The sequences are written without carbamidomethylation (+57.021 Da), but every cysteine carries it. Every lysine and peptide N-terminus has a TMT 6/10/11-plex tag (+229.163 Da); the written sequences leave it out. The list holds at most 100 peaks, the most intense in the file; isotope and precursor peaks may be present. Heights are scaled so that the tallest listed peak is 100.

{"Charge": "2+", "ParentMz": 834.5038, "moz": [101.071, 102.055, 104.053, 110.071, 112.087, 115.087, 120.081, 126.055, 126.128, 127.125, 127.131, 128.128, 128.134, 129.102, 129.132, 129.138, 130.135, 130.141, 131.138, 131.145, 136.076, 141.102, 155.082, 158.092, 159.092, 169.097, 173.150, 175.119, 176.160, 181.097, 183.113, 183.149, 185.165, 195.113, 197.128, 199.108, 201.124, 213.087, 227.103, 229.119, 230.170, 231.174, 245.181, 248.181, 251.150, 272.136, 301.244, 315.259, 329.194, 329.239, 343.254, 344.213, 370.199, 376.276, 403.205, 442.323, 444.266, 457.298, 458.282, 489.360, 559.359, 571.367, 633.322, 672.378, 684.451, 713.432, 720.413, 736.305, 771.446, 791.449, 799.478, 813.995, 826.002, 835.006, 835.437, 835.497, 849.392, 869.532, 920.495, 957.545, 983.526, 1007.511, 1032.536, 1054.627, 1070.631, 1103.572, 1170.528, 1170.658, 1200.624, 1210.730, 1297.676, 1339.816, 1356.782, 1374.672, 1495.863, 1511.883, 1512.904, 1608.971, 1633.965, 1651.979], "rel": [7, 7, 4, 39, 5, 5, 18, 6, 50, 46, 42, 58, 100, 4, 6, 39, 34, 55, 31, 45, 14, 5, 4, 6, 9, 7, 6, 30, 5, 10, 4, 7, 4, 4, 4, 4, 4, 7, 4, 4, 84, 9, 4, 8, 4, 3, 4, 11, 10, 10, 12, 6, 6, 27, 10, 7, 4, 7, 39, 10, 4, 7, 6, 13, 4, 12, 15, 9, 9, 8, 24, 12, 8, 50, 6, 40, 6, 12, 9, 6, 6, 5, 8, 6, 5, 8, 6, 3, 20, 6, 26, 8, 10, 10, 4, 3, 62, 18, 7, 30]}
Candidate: IDILDSALLRPGR
Confidence: 99%
Mass error: -0.1 ppm
Explained intensity: 51%
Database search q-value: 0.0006
Protein's organism: Homo sapiens
Peak labels: R-NH3 immonium = 112.087, reporter = 126.128, reporter = 127.125, reporter = 127.131, reporter = 128.128, reporter = 128.134, reporter = 129.132, reporter = 129.138, reporter = 130.135, reporter = 130.141, reporter = 131.138, reporter = 131.145, y1-NH3 = 158.092, y1 = 175.119, intact tag = 230.170, intact tag isotope = 231.174, a1 = 315.259, y3 = 329.194, b1 = 343.254, b2 = 458.282, b3 = 571.367, b4 = 684.451, b5 = 799.478, y8 = 869.532, b7 = 957.545, b8 = 1070.631, y11 = 1210.730, b10 = 1339.816

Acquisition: Biological source: Homo sapiens. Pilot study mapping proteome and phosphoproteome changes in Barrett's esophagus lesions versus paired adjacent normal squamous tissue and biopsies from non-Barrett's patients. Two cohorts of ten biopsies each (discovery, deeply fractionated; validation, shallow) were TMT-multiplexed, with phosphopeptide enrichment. Experimental condition: material: esophageal biopsy; multiplexed: Barrett's esophagus, paired adjacent normal and non-Barrett's control biopsies. enzyme=trypsin. The data come from Q Exactive HF-X. The software merged each recognised isotope cluster into one peak at charge 1.